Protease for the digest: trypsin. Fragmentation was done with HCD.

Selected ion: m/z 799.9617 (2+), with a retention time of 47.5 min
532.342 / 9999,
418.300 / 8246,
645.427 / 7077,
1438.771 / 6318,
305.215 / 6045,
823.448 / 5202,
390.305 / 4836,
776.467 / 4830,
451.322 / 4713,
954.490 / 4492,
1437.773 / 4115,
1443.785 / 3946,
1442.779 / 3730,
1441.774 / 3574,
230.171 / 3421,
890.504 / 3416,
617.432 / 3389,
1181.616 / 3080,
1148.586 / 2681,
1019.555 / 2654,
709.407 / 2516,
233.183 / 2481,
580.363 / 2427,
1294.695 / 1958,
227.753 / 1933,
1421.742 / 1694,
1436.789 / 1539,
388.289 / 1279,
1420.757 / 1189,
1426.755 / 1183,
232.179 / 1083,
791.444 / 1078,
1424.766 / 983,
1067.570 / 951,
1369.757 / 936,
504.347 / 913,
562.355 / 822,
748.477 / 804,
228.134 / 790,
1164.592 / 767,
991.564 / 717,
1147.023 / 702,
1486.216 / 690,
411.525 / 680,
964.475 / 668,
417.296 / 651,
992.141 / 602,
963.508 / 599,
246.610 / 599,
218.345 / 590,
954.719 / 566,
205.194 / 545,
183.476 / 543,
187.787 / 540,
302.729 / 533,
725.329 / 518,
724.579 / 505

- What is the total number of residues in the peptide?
  The peptide is 8 residues long.

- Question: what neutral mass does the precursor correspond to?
  Taking the proton mass 1.00728 off the m/z and then multiplying by 2 gives 1597.909 Da.

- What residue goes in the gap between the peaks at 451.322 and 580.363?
  Observed 129.041, residue mass 129.043, matched to glutamate (E).

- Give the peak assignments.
  - y1, 451.322
- y2, 580.363
- y3, 709.407
- y4, 823.448
- y5, 954.490
- y6, 1067.570
- y7, 1181.616
- b1, 418.300
- b2, 532.342
- b3, 645.427
- b4, 776.467
- b5, 890.504
- b6, 1019.555
- b7, 1148.586
- y2-H2O, 562.355
- y7-NH3, 1164.592
- a1, 390.305
- a2, 504.347
- a3, 617.432
- a4, 748.477
- a6, 991.564
- precursor-NH3 2+, 791.444
- internal NI, 228.134
- tag ion, 305.215

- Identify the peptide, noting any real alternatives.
  (+304.21)-INIMNEEK(+304.21)
Certainty: 0.99

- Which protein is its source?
  Ribosomal biogenesis factor (RBIS, Q8N0T1), residues 39 to 46.

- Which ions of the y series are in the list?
  y1, y2, y3, y4, y5, y6 and y7.

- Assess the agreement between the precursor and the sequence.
  theoretical_mz=799.9570; error=+5.9 ppm.